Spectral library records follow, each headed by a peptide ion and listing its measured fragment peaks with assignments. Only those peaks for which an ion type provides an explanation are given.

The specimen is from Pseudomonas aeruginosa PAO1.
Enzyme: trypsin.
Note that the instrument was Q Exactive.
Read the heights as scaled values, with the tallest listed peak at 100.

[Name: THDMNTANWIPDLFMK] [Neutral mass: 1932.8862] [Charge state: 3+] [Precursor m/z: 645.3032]
M/Z;Relative intensity;assignment
147.1122;5;y1
159.0913;56;imm. W
186.0864;2;internal AN
213.0866;10;internal PD
239.1129;9;b2
261.1595;1;internal LF
273.1333;4;internal NW-CO
278.1521;8;y2
301.1283;4;internal NW
326.1700;17;internal IPD
341.6342;3;b6-H2O²⁺
350.6385;3;b6²⁺
354.1395;6;b3
375.6955;9;y6²⁺
377.1531;3;b7-H2O²⁺
414.2125;1;internal NWI
425.2214;10;y3
473.2381;13;internal PDLF
485.1785;5;b4
536.2170;7;b9²⁺
538.3060;13;y4
599.2217;8;b5
604.2756;4;internal PDLFM
653.3352;6;y5
682.2587;10;b6-H2O
700.2690;10;b6
732.3678;3;y6-H2O
743.3094;1;a7
750.3837;100;y6
753.3000;5;b7-H2O
754.2848;3;b7-NH3
771.3062;11;b7
857.3530;4;a8
863.4631;13;y7
867.3431;4;b8-H2O
868.3260;5;b8-NH3
885.3495;34;b8
1043.4349;4;a9
1049.5513;6;y8
1053.4207;1;b9-H2O
1054.3987;2;b9-NH3
1071.4302;13;b9
1163.5770;4;y9
Assignment confidence: 0.99